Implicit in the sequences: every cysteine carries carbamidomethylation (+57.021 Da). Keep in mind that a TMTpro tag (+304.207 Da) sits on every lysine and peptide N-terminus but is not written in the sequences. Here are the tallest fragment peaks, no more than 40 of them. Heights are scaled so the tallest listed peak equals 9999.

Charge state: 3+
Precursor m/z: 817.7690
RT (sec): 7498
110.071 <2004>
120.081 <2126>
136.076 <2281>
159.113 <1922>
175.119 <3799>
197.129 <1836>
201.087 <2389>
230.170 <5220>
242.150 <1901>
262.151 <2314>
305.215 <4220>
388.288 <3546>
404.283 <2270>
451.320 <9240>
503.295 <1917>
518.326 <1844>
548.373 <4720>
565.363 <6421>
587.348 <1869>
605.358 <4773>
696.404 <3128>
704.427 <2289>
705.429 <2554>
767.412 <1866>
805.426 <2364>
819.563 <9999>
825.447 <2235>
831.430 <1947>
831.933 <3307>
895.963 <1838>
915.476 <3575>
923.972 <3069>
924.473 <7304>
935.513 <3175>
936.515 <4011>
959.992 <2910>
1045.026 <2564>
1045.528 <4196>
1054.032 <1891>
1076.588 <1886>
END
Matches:
1) VNSVSSGLAEEDLETLLQSR | 90%
Mods: only the fixed ones
Monoisotopic mass: 2450.2825 Da
Intensity explained: 25%
Backbone bonds with an ion: 8 of 19
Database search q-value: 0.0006
Organism: Homo sapiens
Fragment ions: y1 175.119, y2 262.151, y4 503.295, y17^2 923.972, b1 404.283, b2 518.326, b3 605.358, b4 704.427, b7 935.513, b3-18 587.348, internal GLA 242.150, cleaved tag 305.215

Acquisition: The biological material was derived from Homo sapiens. Cardiomyocytes were lysed in SDS, reduced, alkylated, digested with trypsin, labelled with TMTpro, pooled and split into 20 high-pH fractions. FFPE heart tissue was digested label-free. Both were run on nanoLC C18 with Orbitrap Exploris 480 DDA. enzyme=trypsin. Spectra from Orbitrap Exploris 480, fragmentation method HCD.